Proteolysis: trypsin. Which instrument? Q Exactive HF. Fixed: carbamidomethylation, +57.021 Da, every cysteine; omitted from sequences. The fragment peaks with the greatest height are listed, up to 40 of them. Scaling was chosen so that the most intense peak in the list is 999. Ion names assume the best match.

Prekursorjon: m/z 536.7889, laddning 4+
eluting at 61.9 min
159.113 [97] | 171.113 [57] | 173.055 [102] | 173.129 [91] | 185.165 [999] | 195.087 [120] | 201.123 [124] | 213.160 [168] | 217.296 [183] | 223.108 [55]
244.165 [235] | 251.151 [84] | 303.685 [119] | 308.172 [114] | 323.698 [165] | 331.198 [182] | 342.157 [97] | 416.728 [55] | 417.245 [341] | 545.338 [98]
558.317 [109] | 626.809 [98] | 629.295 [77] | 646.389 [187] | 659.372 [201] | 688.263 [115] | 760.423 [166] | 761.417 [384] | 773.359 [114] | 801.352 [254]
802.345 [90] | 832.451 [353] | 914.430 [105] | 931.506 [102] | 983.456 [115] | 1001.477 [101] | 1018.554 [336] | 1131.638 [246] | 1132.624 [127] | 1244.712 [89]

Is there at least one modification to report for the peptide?
No reportable modification.

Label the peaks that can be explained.
171.113	IG internal
173.055	GD internal
173.129	IS-CO internal
185.165	a(2)
195.087	GH internal
201.123	IS internal
213.160	b(2)
251.151	HI internal
308.172	GHI internal
323.698	y(6)^2
342.157	FGH internal
416.728	y(8)^2
417.245	y(4)
545.338	y(5)
646.389	y(6)
761.417	y(7)
832.451	y(8)
1018.554	y(10)
1131.638	y(11)
1244.712	y(12)

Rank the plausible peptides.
{"VIGDSSFGHIISVADTKGNVK": 0.99}